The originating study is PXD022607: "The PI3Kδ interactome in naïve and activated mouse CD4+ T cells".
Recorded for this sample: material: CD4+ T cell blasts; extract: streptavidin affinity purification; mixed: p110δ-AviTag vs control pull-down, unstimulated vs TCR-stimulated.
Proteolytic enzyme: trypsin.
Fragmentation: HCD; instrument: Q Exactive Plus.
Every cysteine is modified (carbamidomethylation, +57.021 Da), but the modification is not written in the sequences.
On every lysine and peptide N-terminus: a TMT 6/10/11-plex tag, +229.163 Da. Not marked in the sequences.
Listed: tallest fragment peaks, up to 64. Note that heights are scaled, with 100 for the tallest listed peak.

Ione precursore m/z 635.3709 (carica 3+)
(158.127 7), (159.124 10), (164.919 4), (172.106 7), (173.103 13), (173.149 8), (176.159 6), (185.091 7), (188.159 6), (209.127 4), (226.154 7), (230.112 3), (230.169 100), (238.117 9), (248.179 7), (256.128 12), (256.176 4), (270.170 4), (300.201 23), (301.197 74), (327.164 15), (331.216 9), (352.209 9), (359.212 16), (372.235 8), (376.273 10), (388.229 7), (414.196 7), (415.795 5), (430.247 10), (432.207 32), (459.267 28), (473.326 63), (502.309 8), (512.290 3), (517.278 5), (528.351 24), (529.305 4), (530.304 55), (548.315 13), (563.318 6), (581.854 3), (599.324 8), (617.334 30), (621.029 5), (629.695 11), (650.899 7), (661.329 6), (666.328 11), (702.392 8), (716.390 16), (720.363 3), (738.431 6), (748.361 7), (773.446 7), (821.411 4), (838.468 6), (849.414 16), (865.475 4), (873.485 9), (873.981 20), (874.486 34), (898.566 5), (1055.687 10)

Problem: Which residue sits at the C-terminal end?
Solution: That is lysine (K).

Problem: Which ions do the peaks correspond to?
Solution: 230.169: tag ion, 327.164: TPQ internal, 331.216: a1, 359.212: b1, 376.273: y1, 414.196: STPQ internal, 415.795: y3(2+), 430.247: b2, 473.326: y2, 517.278: b3, 528.351: y5(2+), 629.695: p-NH3(3+), 650.899: y8(2+), 661.329: b5, 716.390: b10(2+), 720.363: a6, 748.361: b6, 773.446: y11(2+), 821.411: a7, 849.414: b7, 1055.687: y5

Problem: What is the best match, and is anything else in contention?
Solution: {"EASSGSTPQKPK": 0.99}